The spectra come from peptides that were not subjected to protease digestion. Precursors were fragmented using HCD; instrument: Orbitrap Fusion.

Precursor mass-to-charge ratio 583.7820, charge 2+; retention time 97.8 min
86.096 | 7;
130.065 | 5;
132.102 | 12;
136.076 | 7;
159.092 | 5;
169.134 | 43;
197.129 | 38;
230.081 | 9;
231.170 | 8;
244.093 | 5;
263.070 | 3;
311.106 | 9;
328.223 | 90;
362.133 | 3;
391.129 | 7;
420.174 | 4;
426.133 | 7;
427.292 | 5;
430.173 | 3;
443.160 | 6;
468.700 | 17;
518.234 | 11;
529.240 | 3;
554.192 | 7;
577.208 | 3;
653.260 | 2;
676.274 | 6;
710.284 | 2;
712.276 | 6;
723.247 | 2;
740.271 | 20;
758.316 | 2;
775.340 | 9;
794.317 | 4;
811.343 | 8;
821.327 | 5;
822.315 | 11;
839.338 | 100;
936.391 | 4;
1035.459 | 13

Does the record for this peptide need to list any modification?
The answer is yes: oxidation on M2.

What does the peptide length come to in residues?
Residues: 9.

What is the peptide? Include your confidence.
YM[Oxidation]DQWVPVI [99%]

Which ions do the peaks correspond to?
86.10 [immonium L/I]; 132.10 [y1]; 136.08 [immonium Y]; 159.09 [immonium W]; 169.13 [int. VP-CO]; 197.13 [int. VP]; 231.17 [y2]; 244.09 [int. DQ]; 263.07 [int. M[Oxidation]D]; 311.11 [b2]; 328.22 [y3]; 362.13 [b3-CH4SO]; 391.13 [int. M[Oxidation]DQ]; 426.13 [b3]; 427.29 [y4]; 430.17 [int. DQW]; 529.24 [int. DQWV]; 554.19 [b4]; 577.21 [int. M[Oxidation]DQW]; 676.27 [b5-CH4SO]; 712.28 [a5]; 723.25 [b5-NH3]; 740.27 [b5]; 775.34 [b6-CH4SO]; 811.34 [a6]; 821.33 [b6-H2O]; 822.32 [b6-NH3]; 839.34 [b6]; 936.39 [b7]; 1035.46 [b8]

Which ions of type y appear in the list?
y1, y2, y3 and y4.